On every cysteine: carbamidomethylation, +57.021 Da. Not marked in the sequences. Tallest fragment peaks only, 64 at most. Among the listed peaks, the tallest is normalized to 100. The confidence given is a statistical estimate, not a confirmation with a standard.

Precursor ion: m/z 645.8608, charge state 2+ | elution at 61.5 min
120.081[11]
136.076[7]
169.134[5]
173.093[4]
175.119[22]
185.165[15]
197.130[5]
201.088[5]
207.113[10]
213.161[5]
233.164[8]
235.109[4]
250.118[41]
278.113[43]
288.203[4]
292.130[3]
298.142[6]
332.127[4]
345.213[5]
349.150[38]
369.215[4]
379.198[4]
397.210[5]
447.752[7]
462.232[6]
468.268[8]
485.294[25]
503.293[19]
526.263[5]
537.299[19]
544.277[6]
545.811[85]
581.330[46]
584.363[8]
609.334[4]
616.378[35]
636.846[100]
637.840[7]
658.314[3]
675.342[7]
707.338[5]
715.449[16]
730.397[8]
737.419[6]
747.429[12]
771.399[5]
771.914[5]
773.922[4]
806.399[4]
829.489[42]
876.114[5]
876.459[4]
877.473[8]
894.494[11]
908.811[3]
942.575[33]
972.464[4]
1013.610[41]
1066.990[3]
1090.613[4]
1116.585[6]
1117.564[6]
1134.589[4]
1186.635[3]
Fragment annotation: y(1) at 175.119, y(2) at 288.203, y(4) at 503.293, y(5) at 616.378, y(6) at 715.449, y(7) at 829.489, y(8) at 942.575, y(9) at 1013.610, b(2) at 278.113, b(3) at 349.150, b(4) at 462.232, b(6) at 675.342, b(3)-NH3 at 332.127, b(6)-NH3 at 658.314, b(7)-NH3 at 771.399, a(2) at 250.118, internal VL-CO at 185.165, internal YA-CO at 207.113, internal VL at 213.161, internal YA at 235.109, imm(Y) at 136.076
Best candidate: NYALNVLSQLR
Estimated confidence: near certain, 99%
Alternative assignments: -
Modified residues: none; Chemical formula: C57H95N17O17; Precursor mass error: -1.7 ppm; Intensity explained: 45%; Cleavages seen: 8 of 10; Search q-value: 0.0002

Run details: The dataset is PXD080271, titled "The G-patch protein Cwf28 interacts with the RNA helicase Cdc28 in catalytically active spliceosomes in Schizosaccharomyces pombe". Sample source (organism): Schizosaccharomyces pombe. Conditions of this sample: strain: h- cwf28-TAP::KanMX4; genotype: Cwf28 C-terminally TAP-tagged; material: tandem affinity purification eluate from cells; treatment: bait: Cwf28-TAP; medium: YE + 5S, 32 °C; extract: tandem affinity purification, tryptic digest. Peptides were generated by digestion with trypsin. Peptides were fragmented with HCD and the spectra were recorded on LTQ Orbitrap Elite.